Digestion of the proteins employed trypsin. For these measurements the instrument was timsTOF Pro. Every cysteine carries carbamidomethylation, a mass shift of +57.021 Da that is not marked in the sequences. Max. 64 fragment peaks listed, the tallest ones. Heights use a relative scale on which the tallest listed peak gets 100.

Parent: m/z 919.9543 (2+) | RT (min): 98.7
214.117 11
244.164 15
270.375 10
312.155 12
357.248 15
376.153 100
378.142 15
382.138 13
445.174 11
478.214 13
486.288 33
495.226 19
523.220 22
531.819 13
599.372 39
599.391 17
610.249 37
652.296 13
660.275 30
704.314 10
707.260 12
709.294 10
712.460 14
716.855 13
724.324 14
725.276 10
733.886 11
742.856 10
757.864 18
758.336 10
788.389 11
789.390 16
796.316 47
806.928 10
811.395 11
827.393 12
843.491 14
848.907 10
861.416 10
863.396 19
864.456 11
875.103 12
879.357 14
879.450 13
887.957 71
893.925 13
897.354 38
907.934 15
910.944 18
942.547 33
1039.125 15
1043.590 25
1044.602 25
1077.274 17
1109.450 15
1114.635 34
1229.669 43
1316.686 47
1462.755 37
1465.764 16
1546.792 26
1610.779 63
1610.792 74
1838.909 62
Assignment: DLM(+15.99)FSDATTELIELPK 0.99
Modifications: oxidation on M3; Chemical formula: C81H131N17O29S; Share of listed intensity explained: 62%; Bond coverage: 12 of 15; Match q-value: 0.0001; Precursor neutral mass: 1837.894 Da; Order taken from the database: D1-L2, T9-E10, P15-K16
Assigned peaks:
* 244.164 = y2
* 357.248 = y3
* 486.288 = y4
* 599.372 = y5
* 712.460 = y6
* 942.547 = y8
* 1043.590 = y9
* 1114.635 = y10
* 1229.669 = y11
* 1316.686 = y12
* 1610.792 = y14
* 376.153 = b3
* 523.220 = b4
* 610.249 = b5
* 725.276 = b6
* 796.316 = b7
* 897.354 = b8
* 1546.792 = y14-CH4SO
* 312.155 = b3-CH4SO
* 707.260 = b6-H2O
* 879.357 = b8-H2O
* 1109.450 = b10-H2O
* 495.226 = a4
* 887.957 = precursor-CH4SO++
* 910.944 = precursor-H2O++
* 1838.909 = precursor
* 382.138 = int. M(+15.99)FS
* 1044.602 = y9 isotope